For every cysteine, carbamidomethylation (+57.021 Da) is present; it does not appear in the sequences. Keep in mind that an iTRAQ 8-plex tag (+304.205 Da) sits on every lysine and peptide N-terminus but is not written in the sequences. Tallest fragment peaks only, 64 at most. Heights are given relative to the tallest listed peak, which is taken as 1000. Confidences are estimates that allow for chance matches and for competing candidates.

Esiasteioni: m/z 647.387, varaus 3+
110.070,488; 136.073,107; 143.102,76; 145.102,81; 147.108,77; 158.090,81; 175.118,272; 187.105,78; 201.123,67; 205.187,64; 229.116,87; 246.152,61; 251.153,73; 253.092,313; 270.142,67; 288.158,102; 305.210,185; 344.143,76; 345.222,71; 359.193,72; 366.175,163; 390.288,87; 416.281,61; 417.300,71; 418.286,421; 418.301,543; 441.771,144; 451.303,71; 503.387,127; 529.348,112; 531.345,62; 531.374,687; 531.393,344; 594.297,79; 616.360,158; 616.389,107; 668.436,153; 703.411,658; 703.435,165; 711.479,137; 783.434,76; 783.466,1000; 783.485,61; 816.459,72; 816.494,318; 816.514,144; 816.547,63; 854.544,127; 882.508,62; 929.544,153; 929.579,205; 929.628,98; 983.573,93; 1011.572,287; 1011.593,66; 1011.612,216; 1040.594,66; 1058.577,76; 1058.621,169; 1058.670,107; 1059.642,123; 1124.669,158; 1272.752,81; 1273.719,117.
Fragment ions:
- 175.118: y(1) +R
- 246.152: y(2) +A
- 345.222: y(3) +V
- 529.348: y(5) +LA
- 616.389: y(6) +S
- 703.411: y(7) +S
- 816.494: y(8) +L
- 929.579: y(9) +L
- 1058.621: y(10) +E
- 418.301: b(1) +I
- 531.374: b(2) +L
- 668.436: b(3) +H
- 783.466: b(4) +D
- 441.771: b(5)++ +V
- 1011.572: b(6) +E
- 1124.669: b(7) +L
- 158.090: y(1)-NH3
- 1040.594: y(10)-H2O
- 503.387: a(2)
- 201.123: int. LS
- 253.092: int. HD
- 288.158: int. LSS
- 344.143: int. DVE
- 359.193: int. SSLA
- 366.175: int. LHD
- 110.070: immonium H
Sequence: ILHDVELLSSLAVAR, 99%
Modified residues: only the fixed ones; Elemental formula: C80[13C]7H150N23[15N]O25; Calculated mass: 1939.1409 Da; Explained intensity: 60%; Bond coverage: 13 of 14; Protein match: Glycoside hydrolase family 38 central domain-containing protein (MAN2C1, A0ABI7ZX74); Position in protein: 538-552; Observed mass: 1939.139 Da; Residues whose order the peaks leave open: L11-A12

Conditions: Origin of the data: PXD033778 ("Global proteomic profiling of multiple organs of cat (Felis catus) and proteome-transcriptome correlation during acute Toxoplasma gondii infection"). Source species: Felis catus. The sample: time: 7 days post-infection. The digesting enzyme was trypsin. Acquired on TripleTOF 5600.